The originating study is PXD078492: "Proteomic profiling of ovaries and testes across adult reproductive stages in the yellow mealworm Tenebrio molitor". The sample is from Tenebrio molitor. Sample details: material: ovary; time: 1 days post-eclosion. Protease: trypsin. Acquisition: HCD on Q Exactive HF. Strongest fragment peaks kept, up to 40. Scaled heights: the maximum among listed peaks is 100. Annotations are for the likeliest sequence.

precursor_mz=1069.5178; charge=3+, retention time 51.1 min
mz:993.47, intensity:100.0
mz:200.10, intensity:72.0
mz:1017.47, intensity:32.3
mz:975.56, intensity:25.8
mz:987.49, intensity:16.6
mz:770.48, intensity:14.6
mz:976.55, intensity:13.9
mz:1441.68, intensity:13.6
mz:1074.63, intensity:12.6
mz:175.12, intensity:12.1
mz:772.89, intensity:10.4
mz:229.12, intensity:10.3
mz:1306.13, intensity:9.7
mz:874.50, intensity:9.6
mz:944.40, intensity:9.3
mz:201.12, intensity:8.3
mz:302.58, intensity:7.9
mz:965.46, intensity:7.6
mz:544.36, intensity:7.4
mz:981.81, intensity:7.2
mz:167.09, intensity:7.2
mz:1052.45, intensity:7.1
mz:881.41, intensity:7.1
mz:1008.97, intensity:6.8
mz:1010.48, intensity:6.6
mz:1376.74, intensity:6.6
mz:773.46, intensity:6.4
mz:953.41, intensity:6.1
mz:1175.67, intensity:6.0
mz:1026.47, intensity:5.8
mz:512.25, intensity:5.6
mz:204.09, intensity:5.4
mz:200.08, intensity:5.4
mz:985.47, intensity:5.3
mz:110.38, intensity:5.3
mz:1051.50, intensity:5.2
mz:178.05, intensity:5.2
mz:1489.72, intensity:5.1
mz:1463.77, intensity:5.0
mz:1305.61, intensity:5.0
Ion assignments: {"y1": 175.12, "y5": 544.36, "y7": 773.46, "y8": 874.50, "y9": 975.56, "y10": 1074.63, "y11": 1175.67, "y13": 1376.74, "y14": 1463.77, "y26^2+": 1305.61, "y30^2+": 1489.72, "y30^3+": 993.47, "b2": 229.12, "a2": 201.12}
Top candidate: VEPPSSGPTQEQGTSSSSSSNTVTTTQAGLKR, 90%
PTMs: none
Chemical formula: C129H216N40O55
Theoretical neutral mass: 3205.5335 Da
Error: -0.6 ppm
Matched intensity: 42%
Bond coverage: 11 of 31
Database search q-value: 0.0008
From protein: Nucleoprotein TPR (GEV33_006756, A0A8J6LCZ2)
Taxon: Tenebrio molitor
Stretches of unproven order: V1-E2, P3-S6, G7-S18, S20-N21, T26-Q27, A28-K31